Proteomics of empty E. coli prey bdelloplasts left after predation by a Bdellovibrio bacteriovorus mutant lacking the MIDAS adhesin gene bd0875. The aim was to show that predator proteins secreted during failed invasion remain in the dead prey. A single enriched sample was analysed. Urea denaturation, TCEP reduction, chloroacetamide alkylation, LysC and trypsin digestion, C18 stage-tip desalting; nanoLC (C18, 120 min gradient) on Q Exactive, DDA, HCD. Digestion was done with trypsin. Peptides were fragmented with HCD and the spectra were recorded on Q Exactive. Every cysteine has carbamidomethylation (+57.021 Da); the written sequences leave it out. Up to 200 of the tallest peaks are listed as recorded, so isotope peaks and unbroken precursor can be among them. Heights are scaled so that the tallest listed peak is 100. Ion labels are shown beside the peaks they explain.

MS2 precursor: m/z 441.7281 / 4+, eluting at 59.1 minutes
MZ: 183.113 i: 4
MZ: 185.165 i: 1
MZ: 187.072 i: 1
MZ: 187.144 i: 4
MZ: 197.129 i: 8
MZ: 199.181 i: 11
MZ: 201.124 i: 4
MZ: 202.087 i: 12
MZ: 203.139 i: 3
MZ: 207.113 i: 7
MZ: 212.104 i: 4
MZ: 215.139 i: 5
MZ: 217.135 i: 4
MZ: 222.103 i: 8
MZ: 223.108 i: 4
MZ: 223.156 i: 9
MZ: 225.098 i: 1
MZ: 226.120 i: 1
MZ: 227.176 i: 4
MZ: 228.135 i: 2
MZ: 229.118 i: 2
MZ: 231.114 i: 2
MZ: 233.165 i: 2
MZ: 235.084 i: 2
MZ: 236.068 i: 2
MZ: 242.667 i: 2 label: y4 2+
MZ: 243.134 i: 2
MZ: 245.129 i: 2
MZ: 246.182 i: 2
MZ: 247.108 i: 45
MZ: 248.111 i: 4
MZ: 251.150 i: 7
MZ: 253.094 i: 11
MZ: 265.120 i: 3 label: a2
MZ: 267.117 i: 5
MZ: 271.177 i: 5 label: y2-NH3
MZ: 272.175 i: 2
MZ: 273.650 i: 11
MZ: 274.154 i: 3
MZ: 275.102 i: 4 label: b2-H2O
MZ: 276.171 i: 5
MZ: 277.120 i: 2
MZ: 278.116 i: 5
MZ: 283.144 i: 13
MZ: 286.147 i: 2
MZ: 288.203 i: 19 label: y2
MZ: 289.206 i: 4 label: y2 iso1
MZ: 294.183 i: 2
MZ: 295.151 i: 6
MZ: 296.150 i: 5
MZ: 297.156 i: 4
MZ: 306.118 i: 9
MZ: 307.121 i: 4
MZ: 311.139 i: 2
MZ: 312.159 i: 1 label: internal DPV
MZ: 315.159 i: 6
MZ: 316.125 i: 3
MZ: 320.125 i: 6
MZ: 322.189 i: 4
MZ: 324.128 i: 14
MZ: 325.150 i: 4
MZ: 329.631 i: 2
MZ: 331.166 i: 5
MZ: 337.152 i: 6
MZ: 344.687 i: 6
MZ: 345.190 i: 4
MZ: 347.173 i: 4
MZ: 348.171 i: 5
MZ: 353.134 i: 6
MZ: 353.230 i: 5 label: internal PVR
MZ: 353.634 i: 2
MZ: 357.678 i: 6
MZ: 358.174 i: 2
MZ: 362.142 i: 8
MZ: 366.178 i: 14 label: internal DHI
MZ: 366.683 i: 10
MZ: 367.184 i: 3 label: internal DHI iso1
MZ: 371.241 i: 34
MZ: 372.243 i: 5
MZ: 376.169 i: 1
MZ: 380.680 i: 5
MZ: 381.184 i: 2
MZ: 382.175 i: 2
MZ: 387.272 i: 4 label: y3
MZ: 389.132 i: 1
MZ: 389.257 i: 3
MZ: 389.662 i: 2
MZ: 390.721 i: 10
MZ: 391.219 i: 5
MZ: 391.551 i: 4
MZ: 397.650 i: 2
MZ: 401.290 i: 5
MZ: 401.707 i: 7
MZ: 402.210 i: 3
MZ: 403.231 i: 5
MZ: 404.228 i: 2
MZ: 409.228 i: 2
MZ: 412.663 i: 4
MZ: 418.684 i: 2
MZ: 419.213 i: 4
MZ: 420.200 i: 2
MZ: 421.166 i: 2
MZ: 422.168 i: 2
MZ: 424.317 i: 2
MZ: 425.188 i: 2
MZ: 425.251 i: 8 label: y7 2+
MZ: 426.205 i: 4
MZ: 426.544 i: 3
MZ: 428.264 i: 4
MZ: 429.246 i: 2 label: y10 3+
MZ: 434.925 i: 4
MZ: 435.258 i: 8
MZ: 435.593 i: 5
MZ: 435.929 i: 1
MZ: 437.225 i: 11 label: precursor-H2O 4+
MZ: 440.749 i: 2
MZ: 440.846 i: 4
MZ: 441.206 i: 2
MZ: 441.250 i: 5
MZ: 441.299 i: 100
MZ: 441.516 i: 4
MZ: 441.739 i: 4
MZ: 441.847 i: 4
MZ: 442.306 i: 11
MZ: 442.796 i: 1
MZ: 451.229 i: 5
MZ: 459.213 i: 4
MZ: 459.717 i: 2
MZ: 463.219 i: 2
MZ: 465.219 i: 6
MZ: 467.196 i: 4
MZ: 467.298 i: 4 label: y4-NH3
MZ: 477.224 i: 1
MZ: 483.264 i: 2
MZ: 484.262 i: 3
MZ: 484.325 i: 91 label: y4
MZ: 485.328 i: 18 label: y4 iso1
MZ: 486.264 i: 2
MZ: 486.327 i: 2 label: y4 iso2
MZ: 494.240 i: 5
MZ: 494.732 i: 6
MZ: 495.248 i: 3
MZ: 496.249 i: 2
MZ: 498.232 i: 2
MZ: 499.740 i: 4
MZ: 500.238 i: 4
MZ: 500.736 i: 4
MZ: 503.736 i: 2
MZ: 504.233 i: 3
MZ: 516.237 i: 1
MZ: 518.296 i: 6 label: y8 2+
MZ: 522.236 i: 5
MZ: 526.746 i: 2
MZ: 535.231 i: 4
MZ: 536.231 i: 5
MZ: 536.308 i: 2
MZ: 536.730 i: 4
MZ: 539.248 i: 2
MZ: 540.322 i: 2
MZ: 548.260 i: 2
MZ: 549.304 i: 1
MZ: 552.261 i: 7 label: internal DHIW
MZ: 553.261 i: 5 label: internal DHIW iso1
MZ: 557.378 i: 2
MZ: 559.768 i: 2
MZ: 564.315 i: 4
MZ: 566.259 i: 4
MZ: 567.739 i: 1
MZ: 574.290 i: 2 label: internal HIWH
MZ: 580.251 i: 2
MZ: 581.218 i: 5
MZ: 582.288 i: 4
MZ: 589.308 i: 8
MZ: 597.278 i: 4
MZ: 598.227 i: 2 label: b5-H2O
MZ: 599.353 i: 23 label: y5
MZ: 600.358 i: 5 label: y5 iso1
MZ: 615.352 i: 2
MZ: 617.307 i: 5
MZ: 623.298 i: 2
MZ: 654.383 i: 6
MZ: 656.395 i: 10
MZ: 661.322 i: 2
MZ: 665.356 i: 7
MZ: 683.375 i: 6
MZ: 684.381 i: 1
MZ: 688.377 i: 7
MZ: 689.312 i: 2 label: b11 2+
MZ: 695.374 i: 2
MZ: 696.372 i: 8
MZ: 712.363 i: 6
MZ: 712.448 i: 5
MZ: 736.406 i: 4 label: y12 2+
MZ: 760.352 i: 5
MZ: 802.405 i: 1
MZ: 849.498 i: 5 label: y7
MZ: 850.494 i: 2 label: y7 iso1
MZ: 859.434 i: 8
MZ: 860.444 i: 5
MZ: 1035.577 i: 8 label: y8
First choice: EYADHIWHIDPVRL, 99%
Modified residues: none
Calculated monoisotopic mass: 1762.8791 Da
Precursor mass error: +2.4 ppm
Measured neutral mass: 1762.883 Da
Stretches of unproven order: E1-Y2, A3-D4, H5-I6, H8-I9, R13-L14